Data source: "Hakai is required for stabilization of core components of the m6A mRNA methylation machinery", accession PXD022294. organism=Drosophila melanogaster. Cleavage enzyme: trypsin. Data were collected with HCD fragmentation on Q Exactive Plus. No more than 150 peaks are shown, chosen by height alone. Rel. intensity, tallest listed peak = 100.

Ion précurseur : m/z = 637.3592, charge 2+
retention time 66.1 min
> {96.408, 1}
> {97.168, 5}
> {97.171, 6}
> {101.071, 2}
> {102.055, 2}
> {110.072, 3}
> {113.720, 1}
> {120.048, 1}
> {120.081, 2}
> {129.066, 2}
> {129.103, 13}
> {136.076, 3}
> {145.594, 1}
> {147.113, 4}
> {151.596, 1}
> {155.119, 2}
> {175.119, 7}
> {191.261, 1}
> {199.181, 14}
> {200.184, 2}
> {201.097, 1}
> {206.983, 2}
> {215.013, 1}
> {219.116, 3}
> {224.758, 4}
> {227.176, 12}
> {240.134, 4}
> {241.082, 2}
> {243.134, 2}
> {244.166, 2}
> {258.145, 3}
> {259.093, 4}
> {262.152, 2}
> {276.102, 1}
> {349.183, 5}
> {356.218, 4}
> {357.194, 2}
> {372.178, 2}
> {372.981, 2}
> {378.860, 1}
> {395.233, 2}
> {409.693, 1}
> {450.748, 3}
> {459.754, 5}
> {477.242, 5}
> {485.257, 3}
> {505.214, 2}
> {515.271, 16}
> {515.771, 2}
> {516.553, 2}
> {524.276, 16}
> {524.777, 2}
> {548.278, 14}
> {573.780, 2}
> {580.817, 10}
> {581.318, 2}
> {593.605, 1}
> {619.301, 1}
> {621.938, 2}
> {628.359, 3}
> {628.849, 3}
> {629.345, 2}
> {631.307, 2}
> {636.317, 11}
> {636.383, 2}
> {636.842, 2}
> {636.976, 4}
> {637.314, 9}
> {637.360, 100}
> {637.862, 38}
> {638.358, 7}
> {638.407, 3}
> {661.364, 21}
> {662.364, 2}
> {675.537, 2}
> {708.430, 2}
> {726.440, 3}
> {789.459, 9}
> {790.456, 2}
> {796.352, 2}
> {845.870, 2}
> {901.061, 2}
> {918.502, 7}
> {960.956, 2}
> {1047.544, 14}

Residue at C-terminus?
Arginine (R).

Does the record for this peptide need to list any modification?
No, nothing to report.

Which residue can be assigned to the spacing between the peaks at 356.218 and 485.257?
Spacing 129.039 -> glutamate (E), residue mass 129.043.

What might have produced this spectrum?
LLEEKLAQSSR (0.99)

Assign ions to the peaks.
* 101.071 = Imm-Q
* 102.055 = Imm-E
* 175.119 = y1
* 199.181 = a2
* 200.184 = a2 M+1
* 227.176 = b2
* 240.134 = int(EK-18)
* 241.082 = int(EE-18)
* 243.134 = int(LE)
* 258.145 = int(EK)
* 259.093 = int(EE)
* 262.152 = y2
* 349.183 = y3
* 356.218 = b3
* 372.178 = int(LEE)
* 395.233 = y7^2+
* 450.748 = y8-18^2+
* 459.754 = y8^2+
* 477.242 = y4
* 485.257 = b4
* 515.271 = y9-18^2+
* 515.771 = y9-18^2+ M+1
* 524.276 = y9^2+
* 524.777 = y9^2+ M+1
* 548.278 = y5
* 580.817 = y10^2+
* 581.318 = y10^2+ M+1
* 628.359 = precursor-18^2+
* 628.849 = precursor-17^2+
* 629.345 = precursor-17^2+ M+1
* 637.360 = precursor^2+
* 637.862 = precursor^2+ M+1
* 638.358 = precursor^2+ M+2
* 661.364 = y6
* 662.364 = y6 M+1
* 708.430 = b6-18
* 726.440 = b6
* 789.459 = y7
* 790.456 = y7 M+1
* 918.502 = y8
* 1047.544 = y9

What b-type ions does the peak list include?
b2, b3, b4 and b6.

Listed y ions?
y1, y2, y3, y4, y5, y6, y7, y8, y9 and y10.